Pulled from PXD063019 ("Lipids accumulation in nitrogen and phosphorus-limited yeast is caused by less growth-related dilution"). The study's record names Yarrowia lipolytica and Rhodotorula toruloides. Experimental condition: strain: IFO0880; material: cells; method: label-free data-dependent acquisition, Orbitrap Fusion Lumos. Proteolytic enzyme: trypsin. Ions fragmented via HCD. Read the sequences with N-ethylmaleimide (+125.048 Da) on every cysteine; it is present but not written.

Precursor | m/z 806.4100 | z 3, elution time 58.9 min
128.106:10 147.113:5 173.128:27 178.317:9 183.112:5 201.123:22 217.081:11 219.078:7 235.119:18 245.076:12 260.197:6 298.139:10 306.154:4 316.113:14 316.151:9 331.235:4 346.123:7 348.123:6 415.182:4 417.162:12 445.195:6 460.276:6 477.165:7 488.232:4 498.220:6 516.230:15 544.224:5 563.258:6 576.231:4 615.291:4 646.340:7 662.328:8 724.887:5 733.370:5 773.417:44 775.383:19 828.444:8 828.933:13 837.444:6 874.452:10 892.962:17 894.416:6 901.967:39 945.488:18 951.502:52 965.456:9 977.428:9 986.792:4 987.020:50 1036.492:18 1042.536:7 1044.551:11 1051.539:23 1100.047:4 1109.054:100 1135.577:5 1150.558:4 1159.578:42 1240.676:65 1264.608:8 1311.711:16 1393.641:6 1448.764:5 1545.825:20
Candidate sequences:
- VTDEAVEQPHAPVVAVEADEALK: secure
Mods: none
Chemical formula: C105H169N27O38
Calculated monoisotopic mass: 2416.2122 Da
Precursor mass error: -1.7 ppm
Share of listed intensity explained: 85%
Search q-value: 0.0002
Observed mass: 2416.208 Da
Order taken from the database: P12-V13, A18-D19
Marked peaks:
128.106 10 unknown
147.113 5 y1
173.128 27 a2
178.317 9 unknown
183.112 5 b2-H2O
201.123 22 b2
217.081 11 TD internal
219.078 7 unknown
235.119 18 PH internal
245.076 12 DE internal
260.197 6 y2
298.139 10 b3-H2O
306.154 4 PHA internal
316.113 14 DEA internal
316.151 9 b3
331.235 4 y3
346.123 7 TDE internal
348.123 6 unknown
415.182 4 DEAV internal
417.162 12 TDEA internal
445.195 6 b4
460.276 6 y4
477.165 7 unknown
488.232 4 a5
498.220 6 b5-H2O
516.230 15 b5
544.224 5 unknown
563.258 6 unknown
576.231 4 unknown
615.291 4 unknown
646.340 7 y6
662.328 8 unknown
724.887 5 y14 2+
733.370 5 unknown
773.417 44 y15 2+
775.383 19 y7
828.444 8 y16-H2O 2+
828.933 13 y16-NH3 2+
837.444 6 y16 2+
874.452 10 y8
892.962 17 y17-H2O 2+
894.416 6 unknown
901.967 39 y17 2+
945.488 18 y9
951.502 52 y18 2+
965.456 9 unknown
977.428 9 unknown
986.792 4 unknown
987.020 50 y19 2+
1036.492 18 unknown
1042.536 7 y20-H2O 2+
1044.551 11 y10
1051.539 23 y20 2+
1100.047 4 y21-H2O 2+
1109.054 100 y21 2+
1135.577 5 unknown
1150.558 4 unknown
1159.578 42 y22 2+
1240.676 65 y12
1264.608 8 unknown
1311.711 16 y13
1393.641 6 unknown
1448.764 5 y14
1545.825 20 y15